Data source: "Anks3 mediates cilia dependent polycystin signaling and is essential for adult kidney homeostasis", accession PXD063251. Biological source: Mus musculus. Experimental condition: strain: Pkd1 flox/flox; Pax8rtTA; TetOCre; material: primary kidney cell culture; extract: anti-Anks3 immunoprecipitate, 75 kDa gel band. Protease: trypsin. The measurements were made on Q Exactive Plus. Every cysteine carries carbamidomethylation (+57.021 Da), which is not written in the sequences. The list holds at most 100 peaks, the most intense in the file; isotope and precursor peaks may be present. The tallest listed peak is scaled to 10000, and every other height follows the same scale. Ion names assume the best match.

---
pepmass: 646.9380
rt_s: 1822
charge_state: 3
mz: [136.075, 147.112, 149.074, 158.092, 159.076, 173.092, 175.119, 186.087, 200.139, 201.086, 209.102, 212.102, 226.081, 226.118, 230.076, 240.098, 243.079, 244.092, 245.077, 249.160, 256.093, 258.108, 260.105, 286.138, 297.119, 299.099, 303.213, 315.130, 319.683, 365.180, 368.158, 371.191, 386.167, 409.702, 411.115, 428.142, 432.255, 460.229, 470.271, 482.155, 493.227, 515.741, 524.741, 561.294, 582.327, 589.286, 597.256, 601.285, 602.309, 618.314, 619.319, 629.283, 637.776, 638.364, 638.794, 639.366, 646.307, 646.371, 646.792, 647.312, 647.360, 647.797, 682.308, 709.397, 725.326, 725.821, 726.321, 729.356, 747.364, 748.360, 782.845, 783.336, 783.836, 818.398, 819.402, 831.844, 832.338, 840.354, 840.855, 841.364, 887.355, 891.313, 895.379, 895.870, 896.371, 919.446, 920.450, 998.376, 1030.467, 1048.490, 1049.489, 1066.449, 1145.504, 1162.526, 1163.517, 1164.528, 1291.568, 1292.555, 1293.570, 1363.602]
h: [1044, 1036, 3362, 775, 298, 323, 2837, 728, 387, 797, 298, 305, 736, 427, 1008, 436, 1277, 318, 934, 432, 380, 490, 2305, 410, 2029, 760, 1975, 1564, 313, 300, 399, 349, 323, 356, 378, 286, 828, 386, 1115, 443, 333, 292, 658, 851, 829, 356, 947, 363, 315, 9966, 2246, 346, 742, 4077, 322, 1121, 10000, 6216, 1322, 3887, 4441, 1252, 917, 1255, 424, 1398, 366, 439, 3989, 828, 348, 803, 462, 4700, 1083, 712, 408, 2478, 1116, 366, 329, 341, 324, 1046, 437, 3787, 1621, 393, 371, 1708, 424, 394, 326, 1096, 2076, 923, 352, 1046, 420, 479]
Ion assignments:
m/z 618.314: y5
m/z 818.398: y7
m/z 747.364: y6
m/z 919.446: y8
m/z 175.119: y1
m/z 840.354: y15^2
m/z 260.105: b2
m/z 619.319: y5 isotope
m/z 1163.517: y10
m/z 303.213: y2
m/z 1048.490: y9
m/z 920.450: y8 isotope
m/z 725.821: y13^2
m/z 243.079: b2-NH3
m/z 840.855: y15^2 isotope
m/z 819.402: y7 isotope
m/z 1292.555: y11
m/z 895.870: y16-NH3^2
m/z 230.076: ND internal
m/z 245.077: EN[Deamidated] internal
m/z 1164.528: y10 isotope
m/z 682.308: y12^2
m/z 561.294: y4
m/z 432.255: y3
m/z 783.336: y14^2
m/z 201.086: AE internal
m/z 158.092: y1-NH3
m/z 637.776: y11-H2O^2
m/z 831.844: y15-NH3^2
m/z 524.741: y9^2
m/z 258.108: AEG internal
m/z 1363.602: y12
m/z 783.836: y14^2 isotope
m/z 729.356: y6-H2O
m/z 896.371: y16-NH3^2 isotope
m/z 240.098: AEG-H2O internal
m/z 1049.489: y9 isotope
m/z 460.229: y8^2
m/z 1030.467: y9-H2O
m/z 726.321: y13^2 isotope
m/z 841.364: y15^2 2nd isotope
m/z 601.285: y5-NH3
m/z 409.702: y7^2
m/z 891.313: b8
m/z 1145.504: y10-H2O
m/z 895.379: y16-H2O^2
m/z 173.092: TA internal
m/z 365.180: y6-H2O^2
m/z 159.076: SA internal
m/z 515.741: y9-H2O^2
Sequence: MQNDSAEN[Deamidated]ETAEGEEKR
Chance of being right: 0.95
PTMs: deamidation on N8; Monoisotopic mass: 1937.7909 Da; Explained intensity: 52%; Backbone bonds with an ion: 15 of 16; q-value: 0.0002; Protein: Caldesmon 1 (Cald1, E9QA15); Position in protein: 137-153